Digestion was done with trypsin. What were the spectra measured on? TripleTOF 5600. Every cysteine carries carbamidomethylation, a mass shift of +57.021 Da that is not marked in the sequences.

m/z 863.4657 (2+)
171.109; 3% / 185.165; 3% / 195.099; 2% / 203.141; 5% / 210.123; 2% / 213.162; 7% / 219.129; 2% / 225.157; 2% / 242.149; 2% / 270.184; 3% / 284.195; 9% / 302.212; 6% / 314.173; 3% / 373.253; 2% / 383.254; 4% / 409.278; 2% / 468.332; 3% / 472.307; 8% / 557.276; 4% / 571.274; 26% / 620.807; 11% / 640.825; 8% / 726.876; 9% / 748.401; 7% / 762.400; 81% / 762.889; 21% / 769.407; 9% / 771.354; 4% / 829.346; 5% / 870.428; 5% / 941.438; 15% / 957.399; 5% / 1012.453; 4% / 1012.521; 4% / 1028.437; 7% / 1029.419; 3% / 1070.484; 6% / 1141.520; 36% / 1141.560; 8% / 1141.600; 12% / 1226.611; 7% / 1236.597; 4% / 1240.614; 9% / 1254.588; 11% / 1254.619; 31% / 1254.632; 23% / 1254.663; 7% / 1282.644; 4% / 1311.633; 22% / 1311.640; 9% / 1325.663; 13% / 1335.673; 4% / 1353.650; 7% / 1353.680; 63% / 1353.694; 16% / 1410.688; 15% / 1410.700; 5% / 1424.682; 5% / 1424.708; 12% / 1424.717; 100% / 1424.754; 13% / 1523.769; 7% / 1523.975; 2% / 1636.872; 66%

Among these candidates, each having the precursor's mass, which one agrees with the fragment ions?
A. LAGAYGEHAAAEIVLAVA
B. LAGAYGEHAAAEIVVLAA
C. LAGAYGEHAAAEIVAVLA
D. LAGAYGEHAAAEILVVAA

C. Ion types: b and y; matched: 10 for A, 10 for B, 14 for C and 8 for D.

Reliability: 99%
Peak annotations: int. IV-CO at 185.165, y2+ at 203.141, int. IV at 213.162, b3+ at 242.149, int. VAV at 270.184, y3-H2O+ at 284.195, y3+ at 302.212, int. AEI at 314.173, y5+ at 472.307, b12++ at 571.274, b16++ at 762.400, b9+ at 870.428, b10+ at 941.438, b12+ at 1141.520, a13+ at 1226.611, b13-H2O+ at 1236.597, b13+ at 1254.619, b14-H2O+ at 1335.673, b14+ at 1353.680, b15+ at 1424.717, b16+ at 1523.769, b17+ at 1636.872